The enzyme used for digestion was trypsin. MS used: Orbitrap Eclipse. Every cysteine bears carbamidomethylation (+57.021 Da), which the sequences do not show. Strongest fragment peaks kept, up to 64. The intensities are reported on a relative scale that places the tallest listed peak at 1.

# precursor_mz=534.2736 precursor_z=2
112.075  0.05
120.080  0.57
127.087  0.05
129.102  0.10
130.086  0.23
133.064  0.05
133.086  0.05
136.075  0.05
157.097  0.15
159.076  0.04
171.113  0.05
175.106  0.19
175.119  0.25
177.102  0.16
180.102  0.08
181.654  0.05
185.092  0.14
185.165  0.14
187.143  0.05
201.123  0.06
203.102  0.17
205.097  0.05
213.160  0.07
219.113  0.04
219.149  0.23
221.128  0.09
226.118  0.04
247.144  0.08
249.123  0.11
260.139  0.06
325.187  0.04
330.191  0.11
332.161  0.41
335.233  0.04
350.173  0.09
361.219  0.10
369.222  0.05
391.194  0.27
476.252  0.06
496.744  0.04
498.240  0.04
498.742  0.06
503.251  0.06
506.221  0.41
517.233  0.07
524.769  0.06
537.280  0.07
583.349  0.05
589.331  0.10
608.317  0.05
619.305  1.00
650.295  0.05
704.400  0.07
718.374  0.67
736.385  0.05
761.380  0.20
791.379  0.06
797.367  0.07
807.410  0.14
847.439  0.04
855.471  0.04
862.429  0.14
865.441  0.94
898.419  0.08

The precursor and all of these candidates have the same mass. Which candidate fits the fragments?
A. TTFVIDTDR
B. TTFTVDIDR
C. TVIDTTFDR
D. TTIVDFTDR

Select A (TTFVIDTDR).

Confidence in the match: 99%
Peak labels: immonium F (120.08), a2 (175.11), y1 (175.12), b2-H2O (185.09), internal VI-CO (185.17), b2 (203.10), internal VI (213.16), internal FV-CO (219.15), internal TF-CO (221.13), internal FV (247.14), internal TF (249.12), b3-H2O (332.16), b3 (350.17), y3 (391.19), y4 (506.22), y5 (619.31), y6 (718.37), y7-H2O (847.44), y7 (865.44)
Likely co-fragmented peptide: GFTGDLDSVR (2+, m/z 533.76): b2 (205.10), y3 (361.22), y5 (589.33), y7 (761.38), y8 (862.43)